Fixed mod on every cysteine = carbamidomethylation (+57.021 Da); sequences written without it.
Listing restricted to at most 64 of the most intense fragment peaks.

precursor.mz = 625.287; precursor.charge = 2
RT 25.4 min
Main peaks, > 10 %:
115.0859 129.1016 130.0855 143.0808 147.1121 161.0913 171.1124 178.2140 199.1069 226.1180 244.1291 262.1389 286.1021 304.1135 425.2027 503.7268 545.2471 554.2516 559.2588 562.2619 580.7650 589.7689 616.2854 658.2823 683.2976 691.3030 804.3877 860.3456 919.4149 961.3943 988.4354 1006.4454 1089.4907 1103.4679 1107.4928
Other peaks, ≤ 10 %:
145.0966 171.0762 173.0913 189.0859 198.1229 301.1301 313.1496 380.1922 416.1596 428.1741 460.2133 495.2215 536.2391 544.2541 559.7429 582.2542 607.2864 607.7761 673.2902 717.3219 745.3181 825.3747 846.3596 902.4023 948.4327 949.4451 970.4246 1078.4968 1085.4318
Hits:
* AATSDLEHYDK [99%]
Mods: none
Formula: C53H80N14O21
Calculated mass: 1248.5622 Da
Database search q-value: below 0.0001
Marked peaks: {"115.0859": "a2", "129.1016": "y1-H2O", "130.0855": "y1-NH3", "143.0808": "b2", "145.0966": "internal AT-CO", "147.1121": "y1", "161.0913": "internal TS-CO", "171.0762": "internal TS-H2O", "173.0913": "internal AT", "189.0859": "internal TS", "226.1180": "b3-H2O", "244.1291": "b3", "262.1389": "y2", "286.1021": "internal TSD-H2O", "301.1301": "internal HY", "304.1135": "internal TSD", "313.1496": "b4-H2O", "380.1922": "internal LEH", "425.2027": "y3", "428.1741": "b5-H2O", "460.2133": "y7^2+", "495.2215": "internal DLEH", "503.7268": "y8^2+", "544.2541": "y4-H2O", "545.2471": "y9-H2O^2+", "554.2516": "y9^2+", "562.2619": "y4", "580.7650": "y10-H2O^2+", "589.7689": "y10^2+", "616.2854": "precursor-H2O^2+", "673.2902": "y5-H2O", "691.3030": "y5", "804.3877": "y6", "825.3747": "b8", "919.4149": "y7", "970.4246": "b9-H2O", "988.4354": "b9", "1006.4454": "y8", "1089.4907": "y9-H2O", "1103.4679": "b10", "1107.4928": "y9"}

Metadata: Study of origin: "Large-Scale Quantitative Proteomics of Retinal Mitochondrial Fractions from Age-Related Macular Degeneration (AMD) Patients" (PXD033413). organism=Homo sapiens. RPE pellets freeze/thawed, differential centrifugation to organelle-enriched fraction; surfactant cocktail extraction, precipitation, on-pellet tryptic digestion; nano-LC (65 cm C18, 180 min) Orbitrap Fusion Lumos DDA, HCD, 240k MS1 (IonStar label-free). Recorded for this sample: material: retinal pigment epithelium, organelle-enriched fraction; clinical group: no AMD (Minnesota Grading System stage 1). Digestion of the proteins employed trypsin. Data acquired on Orbitrap Fusion Lumos.